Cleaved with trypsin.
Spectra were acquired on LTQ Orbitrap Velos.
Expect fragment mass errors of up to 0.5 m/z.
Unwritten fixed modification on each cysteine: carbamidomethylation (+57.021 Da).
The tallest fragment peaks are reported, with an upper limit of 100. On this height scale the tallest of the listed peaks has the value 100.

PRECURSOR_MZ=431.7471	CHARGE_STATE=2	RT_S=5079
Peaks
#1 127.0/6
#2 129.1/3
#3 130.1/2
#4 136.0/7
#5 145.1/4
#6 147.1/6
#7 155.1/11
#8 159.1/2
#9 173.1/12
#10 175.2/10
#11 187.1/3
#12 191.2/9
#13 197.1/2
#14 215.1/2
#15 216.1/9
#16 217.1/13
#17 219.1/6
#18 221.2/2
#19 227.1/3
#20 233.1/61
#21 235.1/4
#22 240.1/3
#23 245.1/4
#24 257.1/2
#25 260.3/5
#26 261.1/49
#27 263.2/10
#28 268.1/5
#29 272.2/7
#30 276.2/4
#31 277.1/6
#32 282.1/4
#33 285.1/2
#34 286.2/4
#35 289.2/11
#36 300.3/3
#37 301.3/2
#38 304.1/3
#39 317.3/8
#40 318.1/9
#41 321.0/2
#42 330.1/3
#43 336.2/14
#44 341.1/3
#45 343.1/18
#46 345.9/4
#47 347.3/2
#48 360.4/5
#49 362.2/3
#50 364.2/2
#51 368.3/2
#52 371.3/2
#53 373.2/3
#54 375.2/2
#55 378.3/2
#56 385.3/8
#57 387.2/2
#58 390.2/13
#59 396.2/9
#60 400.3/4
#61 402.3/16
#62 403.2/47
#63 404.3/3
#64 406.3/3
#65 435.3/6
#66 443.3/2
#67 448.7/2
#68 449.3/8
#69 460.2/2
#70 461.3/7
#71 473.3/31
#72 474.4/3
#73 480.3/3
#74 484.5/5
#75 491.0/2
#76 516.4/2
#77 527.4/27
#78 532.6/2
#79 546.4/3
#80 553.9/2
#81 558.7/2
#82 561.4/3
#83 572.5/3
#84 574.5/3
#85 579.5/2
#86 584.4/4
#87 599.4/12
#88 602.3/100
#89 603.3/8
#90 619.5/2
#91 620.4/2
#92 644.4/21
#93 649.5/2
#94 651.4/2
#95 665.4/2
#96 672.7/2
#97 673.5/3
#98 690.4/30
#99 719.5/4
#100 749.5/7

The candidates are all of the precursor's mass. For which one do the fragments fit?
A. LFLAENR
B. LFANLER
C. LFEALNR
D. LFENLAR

Which one? C, LFEALNR. Counting the matched b and y ions gives 9 for A, 7 for B, 12 for C and 8 for D.

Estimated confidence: 0.99
Fragment assignments:
175.2 → y1
233.1 → a2
261.1 → b2
289.2 → y2
362.2 → a3
390.2 → b3
402.3 → y3
461.3 → b4
473.3 → y4
474.4 → y4 M+1
584.4 → y5-H2O
602.3 → y5
603.3 → y5 M+1
749.5 → y6